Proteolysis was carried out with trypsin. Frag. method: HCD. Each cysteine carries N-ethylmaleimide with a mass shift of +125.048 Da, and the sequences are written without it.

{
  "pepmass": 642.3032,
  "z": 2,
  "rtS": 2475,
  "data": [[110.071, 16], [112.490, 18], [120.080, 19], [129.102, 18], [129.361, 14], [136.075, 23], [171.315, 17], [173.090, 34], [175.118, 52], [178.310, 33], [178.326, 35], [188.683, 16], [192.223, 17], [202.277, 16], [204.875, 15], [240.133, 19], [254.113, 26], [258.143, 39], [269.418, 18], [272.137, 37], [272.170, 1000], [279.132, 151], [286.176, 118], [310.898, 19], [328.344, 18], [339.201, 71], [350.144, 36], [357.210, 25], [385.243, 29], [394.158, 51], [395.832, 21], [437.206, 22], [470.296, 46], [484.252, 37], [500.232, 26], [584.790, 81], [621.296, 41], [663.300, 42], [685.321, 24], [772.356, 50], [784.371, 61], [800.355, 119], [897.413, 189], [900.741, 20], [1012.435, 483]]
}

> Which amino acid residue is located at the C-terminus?
That is arginine (R).

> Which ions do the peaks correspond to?
y1+ +R 175.118, y2+ +P 272.170, y4+ +PD 484.252, y6+ +YH 784.371, y10++ 584.790, b5+ 500.232, b6+ +Y 663.300, b7+ +H 800.355, b8+ +P 897.413, b9+ +D 1012.435, a7+ 772.356, int. HPD 350.144, immonium H 110.071, immonium Y 136.075

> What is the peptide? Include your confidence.
  DPSSLYHPDPR: confident